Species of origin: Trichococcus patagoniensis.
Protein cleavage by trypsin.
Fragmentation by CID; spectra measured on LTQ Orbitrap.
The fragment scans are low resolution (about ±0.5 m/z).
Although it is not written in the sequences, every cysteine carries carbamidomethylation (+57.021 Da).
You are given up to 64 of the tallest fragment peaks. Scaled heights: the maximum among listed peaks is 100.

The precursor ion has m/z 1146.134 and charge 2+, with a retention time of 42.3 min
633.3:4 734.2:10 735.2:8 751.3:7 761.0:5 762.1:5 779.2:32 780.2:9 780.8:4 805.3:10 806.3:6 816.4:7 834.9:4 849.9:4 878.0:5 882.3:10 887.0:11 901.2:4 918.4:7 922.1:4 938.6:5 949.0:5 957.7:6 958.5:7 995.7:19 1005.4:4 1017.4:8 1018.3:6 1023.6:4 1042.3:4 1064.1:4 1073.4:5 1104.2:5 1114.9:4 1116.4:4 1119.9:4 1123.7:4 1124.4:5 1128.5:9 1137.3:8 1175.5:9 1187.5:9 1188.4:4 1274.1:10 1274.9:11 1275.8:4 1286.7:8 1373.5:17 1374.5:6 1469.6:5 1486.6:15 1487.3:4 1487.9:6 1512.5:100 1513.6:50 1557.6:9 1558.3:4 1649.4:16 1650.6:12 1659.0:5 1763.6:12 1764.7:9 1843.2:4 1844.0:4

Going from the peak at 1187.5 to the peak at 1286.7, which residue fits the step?
Between the peaks lies a gap of 99.2, matching valine (V), for which the residue mass is 99.1.

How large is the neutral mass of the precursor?
Mass (neutral) 2290.253 Da, computed as (m/z − 1.00728) × 2.

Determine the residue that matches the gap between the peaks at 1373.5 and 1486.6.
The observed gap, 113.1, agrees with the residue mass of leucine or isoleucine (L/I), 113.1.

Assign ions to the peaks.
633.3: y7, 734.2: y8, 805.3: y9, 918.4: y10, 1017.4: y11, 1116.4: y12, 1187.5: y13, 1286.7: y14, 1512.5: y16, 1763.6: y18, 882.3: y18^2+, 995.7: y20^2+, 779.2: b7, 1005.4: b9, 1104.2: b10, 1175.5: b11, 1373.5: b13, 1486.6: b14, 1557.6: b15, 887.0: b18^2+, 901.2: y10-17, 761.0: b7-18, 1469.6: b14-17, 751.3: a7, 780.2: b7 13C, 806.3: y9 13C, 1018.3: y11 13C, 1188.4: y13 13C, 1374.5: b13 13C, 1513.6: y16 13C, 1764.7: y18 13C

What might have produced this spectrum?
TAELINHPEVAVVLATGGAAMVK
Estimated confidence: 99%

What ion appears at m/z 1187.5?
That peak, m/z 1187.5, is y13: the last 13 residues (AVVLATGGAAMVK), charge 1+.